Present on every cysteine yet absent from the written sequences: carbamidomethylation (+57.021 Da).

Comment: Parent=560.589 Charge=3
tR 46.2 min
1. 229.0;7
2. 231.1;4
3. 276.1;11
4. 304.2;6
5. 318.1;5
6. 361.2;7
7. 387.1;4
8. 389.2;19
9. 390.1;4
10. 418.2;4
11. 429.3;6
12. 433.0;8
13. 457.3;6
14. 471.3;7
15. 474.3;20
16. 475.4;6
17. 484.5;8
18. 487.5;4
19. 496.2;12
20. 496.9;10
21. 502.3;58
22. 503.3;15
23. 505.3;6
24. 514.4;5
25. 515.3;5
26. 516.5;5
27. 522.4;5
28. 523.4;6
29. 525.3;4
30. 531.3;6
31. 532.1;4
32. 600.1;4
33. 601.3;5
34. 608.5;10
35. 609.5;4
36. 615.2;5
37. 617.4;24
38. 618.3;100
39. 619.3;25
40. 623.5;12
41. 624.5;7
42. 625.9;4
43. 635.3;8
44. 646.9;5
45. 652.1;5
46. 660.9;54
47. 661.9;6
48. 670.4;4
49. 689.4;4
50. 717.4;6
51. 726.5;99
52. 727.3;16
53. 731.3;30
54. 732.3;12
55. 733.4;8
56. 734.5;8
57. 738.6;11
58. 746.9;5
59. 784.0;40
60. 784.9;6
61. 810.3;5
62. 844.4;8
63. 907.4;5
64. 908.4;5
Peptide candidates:
- IDMSEYMEQHAVAR, probability 0.99
Intensity explained: 30%; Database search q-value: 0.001; Order not shown by the fragments: E5-Y6, E8-R14
Fragment matches:
ion	m/z
y7	810.3
y8++ +M	471.3
y10++ +EY	617.4
y11++ +S	660.9
y12++ +M	726.5
y13++ +D	784.0
b2 +ID	229.0
y10-H2O++	608.5

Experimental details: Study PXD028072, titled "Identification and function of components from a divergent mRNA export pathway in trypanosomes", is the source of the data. Taxonomy: Trypanosoma cruzi Dm28c. Recorded for this sample: strain: Dm28c; genotype: wild type. Enzyme: trypsin. Spectrometer: LTQ Orbitrap XL ETD. Low-resolution MS/MS; allow 0.5 m/z on fragment masses.